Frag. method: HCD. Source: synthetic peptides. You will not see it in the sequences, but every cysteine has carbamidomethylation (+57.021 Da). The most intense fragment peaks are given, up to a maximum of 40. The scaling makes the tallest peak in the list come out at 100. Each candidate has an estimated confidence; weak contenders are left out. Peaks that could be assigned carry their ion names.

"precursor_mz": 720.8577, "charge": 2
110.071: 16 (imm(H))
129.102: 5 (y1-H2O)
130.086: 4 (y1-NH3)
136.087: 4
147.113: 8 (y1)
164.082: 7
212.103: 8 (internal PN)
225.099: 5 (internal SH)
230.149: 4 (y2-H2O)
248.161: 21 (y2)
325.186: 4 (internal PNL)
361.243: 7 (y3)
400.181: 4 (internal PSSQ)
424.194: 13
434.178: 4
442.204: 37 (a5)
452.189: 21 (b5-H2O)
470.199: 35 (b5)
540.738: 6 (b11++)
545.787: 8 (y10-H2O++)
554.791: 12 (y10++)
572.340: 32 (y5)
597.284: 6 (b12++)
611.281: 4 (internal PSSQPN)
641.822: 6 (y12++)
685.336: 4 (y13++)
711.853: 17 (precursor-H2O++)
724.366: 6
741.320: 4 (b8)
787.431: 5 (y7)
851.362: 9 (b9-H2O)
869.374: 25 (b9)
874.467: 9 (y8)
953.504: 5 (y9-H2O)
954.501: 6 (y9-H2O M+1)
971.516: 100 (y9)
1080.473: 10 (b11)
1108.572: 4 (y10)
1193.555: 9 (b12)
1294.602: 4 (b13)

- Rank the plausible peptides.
  1) ASSSHPSSQPNLTK - 99%

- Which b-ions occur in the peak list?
  b5, b8, b9, b11, b12 and b13.

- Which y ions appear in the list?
  y1, y2, y3, y5, y7, y8, y9, y10, y12 and y13.

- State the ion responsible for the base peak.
  At m/z 971.516: y9, corresponding to the last 9 residues (PSSQPNLTK), charge 1+.